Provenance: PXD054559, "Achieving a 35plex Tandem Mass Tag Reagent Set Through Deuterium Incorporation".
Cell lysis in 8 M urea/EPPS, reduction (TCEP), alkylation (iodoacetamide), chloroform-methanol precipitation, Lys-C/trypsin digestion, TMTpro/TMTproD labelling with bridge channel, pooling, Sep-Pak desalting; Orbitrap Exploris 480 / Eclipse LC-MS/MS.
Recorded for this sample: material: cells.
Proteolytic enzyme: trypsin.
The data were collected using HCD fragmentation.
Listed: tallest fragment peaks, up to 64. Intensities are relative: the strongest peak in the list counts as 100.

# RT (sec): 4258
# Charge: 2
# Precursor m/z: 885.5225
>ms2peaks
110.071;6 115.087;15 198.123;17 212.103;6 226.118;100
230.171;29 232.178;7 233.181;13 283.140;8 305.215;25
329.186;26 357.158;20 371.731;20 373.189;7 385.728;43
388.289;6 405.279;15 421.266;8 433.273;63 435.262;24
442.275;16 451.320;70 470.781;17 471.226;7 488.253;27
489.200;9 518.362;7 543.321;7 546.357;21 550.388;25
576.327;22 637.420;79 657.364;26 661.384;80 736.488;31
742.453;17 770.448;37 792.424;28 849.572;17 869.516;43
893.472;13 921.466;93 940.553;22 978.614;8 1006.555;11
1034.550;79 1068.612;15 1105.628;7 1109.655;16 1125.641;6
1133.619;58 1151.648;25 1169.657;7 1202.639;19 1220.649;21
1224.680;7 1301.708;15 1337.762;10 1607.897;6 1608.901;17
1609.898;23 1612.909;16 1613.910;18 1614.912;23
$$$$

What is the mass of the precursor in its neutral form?
Computed: 1769.030 Da. Method: (m/z − 1.00728) × 2.

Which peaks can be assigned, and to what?
y1 +K(tmtpro) 451.320, y2 +V 550.388, y3 +S 637.420, y4 +V 736.488, y5 +L 849.572, y6 +E 978.614, y7 +M 1109.655, y8 +D 1224.680, y9 +L 1337.762, b1 +(tmtpro)-Q 433.273, b2 +L 546.357, b3 +D 661.384, b4 +M 792.424, b5 +E 921.466, b6 +L 1034.550, b7 +V 1133.619, b8 +S 1220.649, b8-18 1202.639, b9-18 1301.708, a1 405.279, a2 518.362, a5 893.472, a6 1006.555, a7 1105.628, internal-LDME 489.200, cleaved tag 305.215

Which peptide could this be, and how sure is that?
(tmtpro)-QLDMELVSVK(tmtpro) [high, 99%]

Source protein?
REST corepressor 1 (RCOR1, Q9UKL0), residues 340 to 349.